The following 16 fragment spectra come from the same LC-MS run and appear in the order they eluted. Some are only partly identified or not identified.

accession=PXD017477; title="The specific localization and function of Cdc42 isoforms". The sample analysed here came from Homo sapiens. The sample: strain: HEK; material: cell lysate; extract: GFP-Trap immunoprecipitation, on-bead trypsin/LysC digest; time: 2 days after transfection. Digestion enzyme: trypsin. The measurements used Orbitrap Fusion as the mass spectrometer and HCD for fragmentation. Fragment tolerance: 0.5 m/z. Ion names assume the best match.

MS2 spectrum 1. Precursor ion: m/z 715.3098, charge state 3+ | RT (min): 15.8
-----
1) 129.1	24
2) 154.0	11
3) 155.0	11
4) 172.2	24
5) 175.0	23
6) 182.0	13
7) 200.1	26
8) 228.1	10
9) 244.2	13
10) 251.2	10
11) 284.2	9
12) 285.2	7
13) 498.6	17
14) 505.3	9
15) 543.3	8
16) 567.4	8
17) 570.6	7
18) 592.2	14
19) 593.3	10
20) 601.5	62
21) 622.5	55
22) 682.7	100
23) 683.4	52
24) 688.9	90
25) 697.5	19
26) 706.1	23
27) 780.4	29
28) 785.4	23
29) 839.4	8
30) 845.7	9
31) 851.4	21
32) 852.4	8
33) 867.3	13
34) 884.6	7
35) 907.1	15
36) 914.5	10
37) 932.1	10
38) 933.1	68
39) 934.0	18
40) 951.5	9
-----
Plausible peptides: unassigned

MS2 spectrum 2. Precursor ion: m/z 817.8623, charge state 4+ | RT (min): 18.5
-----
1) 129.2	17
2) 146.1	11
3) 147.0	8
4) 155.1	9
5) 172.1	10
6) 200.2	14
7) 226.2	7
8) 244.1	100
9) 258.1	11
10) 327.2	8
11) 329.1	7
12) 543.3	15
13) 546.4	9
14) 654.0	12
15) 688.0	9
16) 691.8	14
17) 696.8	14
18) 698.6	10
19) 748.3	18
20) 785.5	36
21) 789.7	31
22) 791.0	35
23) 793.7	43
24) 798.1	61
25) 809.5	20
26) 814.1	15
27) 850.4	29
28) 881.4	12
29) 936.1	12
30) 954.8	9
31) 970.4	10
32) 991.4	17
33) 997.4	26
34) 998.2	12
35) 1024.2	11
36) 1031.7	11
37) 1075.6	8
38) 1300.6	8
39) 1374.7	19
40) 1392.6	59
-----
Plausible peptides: no confident match

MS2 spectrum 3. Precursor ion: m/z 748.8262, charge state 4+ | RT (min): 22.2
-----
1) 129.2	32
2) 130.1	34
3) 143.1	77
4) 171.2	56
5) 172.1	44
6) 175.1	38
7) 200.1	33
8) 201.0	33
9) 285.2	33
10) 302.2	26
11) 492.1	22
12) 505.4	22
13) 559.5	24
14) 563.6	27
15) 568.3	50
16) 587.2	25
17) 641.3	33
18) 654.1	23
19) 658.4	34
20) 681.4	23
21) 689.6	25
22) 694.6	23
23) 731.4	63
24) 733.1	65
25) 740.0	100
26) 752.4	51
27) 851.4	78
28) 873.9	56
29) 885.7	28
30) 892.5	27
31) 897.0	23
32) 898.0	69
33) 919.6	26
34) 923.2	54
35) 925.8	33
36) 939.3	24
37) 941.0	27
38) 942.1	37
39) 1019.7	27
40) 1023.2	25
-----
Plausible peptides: no reliable match

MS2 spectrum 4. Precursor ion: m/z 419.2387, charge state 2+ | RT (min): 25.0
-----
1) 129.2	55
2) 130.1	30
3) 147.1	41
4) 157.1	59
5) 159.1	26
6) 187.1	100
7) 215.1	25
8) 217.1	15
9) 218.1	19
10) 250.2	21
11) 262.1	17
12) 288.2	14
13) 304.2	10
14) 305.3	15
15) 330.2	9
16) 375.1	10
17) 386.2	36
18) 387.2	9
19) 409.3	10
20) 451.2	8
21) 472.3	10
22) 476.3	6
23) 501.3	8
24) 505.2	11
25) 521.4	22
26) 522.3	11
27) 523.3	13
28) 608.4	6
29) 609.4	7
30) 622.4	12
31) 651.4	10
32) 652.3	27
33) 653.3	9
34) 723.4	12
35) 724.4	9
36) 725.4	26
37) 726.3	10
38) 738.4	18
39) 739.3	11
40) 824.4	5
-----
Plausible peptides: unidentified

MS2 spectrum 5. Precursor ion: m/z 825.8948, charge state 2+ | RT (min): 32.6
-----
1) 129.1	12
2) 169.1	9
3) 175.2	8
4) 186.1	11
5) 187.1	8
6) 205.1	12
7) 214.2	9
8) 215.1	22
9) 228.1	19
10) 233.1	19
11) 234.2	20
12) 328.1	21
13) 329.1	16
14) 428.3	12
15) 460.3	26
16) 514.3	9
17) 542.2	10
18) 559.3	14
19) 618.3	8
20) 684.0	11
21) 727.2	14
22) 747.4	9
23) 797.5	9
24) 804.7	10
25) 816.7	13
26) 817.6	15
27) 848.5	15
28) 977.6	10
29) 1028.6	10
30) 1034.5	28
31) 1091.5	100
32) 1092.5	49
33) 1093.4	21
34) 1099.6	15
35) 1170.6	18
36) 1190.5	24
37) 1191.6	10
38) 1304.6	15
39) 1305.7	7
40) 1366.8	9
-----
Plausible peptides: no peptide assigned

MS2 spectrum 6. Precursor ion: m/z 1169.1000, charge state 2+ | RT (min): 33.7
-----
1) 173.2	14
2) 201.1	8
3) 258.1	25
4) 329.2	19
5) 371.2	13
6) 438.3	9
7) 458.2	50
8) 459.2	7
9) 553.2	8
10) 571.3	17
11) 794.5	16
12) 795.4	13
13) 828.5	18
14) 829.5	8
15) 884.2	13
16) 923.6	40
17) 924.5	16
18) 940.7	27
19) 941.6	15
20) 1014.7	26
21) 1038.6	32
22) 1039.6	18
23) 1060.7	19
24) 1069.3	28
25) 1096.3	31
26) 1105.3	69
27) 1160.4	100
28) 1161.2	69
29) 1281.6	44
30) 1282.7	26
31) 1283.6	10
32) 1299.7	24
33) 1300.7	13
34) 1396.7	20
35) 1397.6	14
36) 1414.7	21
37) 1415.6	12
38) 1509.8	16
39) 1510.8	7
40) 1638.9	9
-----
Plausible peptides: unknown

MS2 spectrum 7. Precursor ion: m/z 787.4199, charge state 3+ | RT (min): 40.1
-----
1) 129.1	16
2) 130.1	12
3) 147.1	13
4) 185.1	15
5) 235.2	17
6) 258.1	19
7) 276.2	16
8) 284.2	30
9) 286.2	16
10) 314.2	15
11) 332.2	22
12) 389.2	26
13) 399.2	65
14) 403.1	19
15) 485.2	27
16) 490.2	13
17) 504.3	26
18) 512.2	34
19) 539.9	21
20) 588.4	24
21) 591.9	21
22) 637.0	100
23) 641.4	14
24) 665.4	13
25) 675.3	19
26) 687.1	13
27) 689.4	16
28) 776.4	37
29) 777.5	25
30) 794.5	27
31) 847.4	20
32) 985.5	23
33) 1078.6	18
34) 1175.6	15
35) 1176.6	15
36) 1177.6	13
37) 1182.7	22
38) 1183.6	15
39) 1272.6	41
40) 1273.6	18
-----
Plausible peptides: none found

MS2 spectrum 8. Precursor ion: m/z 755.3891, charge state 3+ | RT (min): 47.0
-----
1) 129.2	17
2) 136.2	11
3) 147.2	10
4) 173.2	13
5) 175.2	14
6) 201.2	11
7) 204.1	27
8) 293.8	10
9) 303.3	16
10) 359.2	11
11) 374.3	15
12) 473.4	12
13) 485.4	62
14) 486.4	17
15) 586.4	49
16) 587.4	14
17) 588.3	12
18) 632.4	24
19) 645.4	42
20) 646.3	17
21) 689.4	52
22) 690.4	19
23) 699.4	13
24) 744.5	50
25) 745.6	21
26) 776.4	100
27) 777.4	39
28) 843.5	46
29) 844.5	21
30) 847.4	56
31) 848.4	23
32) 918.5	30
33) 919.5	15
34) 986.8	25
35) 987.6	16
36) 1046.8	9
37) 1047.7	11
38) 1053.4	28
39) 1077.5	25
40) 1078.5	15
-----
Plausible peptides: unknown

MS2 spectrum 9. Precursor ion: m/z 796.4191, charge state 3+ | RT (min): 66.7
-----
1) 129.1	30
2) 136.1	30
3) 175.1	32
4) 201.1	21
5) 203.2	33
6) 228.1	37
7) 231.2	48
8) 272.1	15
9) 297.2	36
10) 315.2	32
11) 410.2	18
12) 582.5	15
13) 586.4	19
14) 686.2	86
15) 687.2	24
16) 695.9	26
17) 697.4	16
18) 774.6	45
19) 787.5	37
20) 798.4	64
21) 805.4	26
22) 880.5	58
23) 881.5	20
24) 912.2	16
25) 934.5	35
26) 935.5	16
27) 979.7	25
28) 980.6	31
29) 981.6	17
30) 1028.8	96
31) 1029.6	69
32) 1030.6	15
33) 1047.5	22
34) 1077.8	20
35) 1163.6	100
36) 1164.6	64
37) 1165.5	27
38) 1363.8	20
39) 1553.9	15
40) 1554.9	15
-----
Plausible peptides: unknown

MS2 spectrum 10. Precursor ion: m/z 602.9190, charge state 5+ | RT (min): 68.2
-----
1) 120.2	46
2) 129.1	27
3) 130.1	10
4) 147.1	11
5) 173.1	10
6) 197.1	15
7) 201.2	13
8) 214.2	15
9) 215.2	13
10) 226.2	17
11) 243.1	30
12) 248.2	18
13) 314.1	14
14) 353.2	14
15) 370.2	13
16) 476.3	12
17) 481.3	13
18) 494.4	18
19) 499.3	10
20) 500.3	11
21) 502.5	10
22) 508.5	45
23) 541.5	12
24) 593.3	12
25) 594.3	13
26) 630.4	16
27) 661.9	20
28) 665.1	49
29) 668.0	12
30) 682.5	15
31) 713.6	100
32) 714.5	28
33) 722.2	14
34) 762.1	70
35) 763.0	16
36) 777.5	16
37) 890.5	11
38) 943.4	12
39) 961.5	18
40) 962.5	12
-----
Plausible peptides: no confident match

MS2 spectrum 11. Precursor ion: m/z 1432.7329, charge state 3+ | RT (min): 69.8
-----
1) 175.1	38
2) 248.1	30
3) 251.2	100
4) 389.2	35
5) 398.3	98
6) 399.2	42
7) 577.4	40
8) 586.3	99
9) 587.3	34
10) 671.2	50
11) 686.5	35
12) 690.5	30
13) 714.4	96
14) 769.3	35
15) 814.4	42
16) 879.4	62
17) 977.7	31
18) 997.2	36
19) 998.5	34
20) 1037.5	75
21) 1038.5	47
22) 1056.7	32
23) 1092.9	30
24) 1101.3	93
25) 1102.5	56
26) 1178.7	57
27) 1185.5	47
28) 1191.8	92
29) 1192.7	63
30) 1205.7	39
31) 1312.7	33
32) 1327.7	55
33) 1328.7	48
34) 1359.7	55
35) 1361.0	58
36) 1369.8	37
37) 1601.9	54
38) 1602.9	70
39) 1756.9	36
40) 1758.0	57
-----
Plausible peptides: unidentified

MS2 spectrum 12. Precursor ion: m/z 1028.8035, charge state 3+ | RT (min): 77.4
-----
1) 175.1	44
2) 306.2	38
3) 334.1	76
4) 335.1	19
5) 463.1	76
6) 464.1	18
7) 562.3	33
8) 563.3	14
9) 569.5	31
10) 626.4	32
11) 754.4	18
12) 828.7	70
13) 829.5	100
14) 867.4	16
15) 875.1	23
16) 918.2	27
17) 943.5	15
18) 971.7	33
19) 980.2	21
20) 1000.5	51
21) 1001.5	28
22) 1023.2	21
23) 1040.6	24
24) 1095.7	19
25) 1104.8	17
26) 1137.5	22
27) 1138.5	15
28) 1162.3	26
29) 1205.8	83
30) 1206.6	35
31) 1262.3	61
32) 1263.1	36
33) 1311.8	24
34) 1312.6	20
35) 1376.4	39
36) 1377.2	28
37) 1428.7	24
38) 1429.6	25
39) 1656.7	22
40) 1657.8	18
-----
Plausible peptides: no peptide assigned

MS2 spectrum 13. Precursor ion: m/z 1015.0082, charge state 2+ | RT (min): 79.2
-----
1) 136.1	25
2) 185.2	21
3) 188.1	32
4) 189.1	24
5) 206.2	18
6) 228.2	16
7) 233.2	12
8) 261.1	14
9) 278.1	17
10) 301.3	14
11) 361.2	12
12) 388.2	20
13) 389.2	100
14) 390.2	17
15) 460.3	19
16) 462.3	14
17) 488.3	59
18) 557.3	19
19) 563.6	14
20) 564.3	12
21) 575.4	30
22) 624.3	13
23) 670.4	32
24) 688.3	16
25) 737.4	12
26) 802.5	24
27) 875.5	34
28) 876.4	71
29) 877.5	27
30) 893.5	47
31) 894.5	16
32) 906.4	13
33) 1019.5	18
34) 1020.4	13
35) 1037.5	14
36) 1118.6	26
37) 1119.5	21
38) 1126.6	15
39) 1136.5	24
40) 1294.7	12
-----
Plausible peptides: unidentified

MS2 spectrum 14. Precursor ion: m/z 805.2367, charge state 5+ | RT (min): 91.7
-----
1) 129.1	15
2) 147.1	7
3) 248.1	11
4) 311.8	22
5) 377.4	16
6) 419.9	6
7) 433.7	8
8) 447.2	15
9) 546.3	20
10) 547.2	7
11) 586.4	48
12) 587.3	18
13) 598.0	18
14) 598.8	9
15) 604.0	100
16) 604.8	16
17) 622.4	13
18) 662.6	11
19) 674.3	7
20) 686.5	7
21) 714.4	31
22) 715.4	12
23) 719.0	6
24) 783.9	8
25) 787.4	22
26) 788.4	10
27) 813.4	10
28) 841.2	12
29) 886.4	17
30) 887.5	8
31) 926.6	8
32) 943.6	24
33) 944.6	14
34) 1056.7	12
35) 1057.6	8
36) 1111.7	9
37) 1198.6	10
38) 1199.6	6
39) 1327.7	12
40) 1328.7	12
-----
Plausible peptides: no peptide assigned

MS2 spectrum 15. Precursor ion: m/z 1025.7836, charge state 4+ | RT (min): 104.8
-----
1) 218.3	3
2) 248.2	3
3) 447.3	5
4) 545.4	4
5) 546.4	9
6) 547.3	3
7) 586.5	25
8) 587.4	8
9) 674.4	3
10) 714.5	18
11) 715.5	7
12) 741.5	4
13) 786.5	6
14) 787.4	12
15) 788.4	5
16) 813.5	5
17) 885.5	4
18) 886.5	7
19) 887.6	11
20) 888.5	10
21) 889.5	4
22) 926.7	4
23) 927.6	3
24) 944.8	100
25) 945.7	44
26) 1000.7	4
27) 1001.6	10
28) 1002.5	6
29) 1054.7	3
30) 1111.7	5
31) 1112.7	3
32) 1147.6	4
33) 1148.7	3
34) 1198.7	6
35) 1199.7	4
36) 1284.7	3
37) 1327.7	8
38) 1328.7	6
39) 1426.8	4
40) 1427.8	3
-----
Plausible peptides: no reliable match

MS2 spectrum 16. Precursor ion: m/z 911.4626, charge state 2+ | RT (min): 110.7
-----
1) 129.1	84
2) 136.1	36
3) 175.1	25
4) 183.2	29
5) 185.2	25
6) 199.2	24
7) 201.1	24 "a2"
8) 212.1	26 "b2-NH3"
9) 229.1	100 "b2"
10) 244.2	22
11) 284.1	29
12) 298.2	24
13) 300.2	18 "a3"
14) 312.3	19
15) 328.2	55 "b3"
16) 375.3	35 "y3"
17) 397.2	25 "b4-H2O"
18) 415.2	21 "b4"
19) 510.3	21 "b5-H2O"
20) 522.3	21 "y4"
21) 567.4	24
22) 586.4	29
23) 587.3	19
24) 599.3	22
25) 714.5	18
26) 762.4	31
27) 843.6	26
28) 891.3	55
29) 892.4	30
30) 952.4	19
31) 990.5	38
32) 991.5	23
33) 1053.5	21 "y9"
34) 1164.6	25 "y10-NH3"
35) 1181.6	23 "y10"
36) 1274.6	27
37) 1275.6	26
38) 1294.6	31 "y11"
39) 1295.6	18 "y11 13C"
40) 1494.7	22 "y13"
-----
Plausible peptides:
1. NNVSLLQSCIDLFKNN | highly likely